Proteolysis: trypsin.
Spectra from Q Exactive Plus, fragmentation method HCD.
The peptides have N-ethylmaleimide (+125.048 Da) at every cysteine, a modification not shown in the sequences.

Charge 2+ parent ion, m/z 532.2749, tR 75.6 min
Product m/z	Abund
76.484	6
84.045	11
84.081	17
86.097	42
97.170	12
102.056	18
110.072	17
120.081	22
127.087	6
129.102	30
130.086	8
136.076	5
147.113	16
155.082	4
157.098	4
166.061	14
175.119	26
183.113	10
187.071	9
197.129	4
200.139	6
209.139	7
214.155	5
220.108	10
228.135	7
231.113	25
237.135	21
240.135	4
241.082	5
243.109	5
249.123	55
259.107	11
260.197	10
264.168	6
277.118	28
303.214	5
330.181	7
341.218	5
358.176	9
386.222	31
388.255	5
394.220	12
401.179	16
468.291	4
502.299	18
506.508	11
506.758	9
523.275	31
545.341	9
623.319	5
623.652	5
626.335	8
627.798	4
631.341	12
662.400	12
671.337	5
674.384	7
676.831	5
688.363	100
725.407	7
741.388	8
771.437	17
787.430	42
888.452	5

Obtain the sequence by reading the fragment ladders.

The precursor ion at m/z 532.2749 carries charge 2+, so its neutral mass is 1062.535 Da.

Take water plus a proton (19.018) as the start and read the y series from the C-terminus:
y1 147.113: +128.095 = K
y2 260.197: +113.084 = L/I
y(n) 388.255: +128.058 = maybe Q, or A + G; order not shown
y(n) 502.299: +114.044 = N
y(n) 631.341: +129.042 = E
y(n) 688.363: +57.022 = G
y(n) 787.430: +99.067 = V
Interval from the last y ion to the full peptide (MH+): 276.11 = maybe E + F; order not shown

Reading, N- to C-terminus: {276.11}VGEN{128.058}LK (unresolved stretches are given as masses). I and L are not distinguished.

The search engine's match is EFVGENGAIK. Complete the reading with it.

- EF: calculated 276.111, observed 276.11
- GA: calculated 128.059, observed 128.058
Its calculated mass is 1062.535 Da, and the precursor gives 1062.535.

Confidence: confident, 99%
Assignments:
y1	147.113
y2	260.197
y4	388.255
y5	502.299
y6	631.341
y7	688.363
y8	787.430
y8²⁺	394.220
b2	277.118
y1-H2O	129.102
y1-NH3	130.086
y7-NH3	671.337
b2-H2O	259.107
b3-H2O	358.176
a1	102.056
a2	249.123
internal VG	157.098
internal GE	187.071
internal NGA	243.109
imm E-H2O	84.045
imm K-NH3	84.081
imm L/I	86.097
imm F	120.081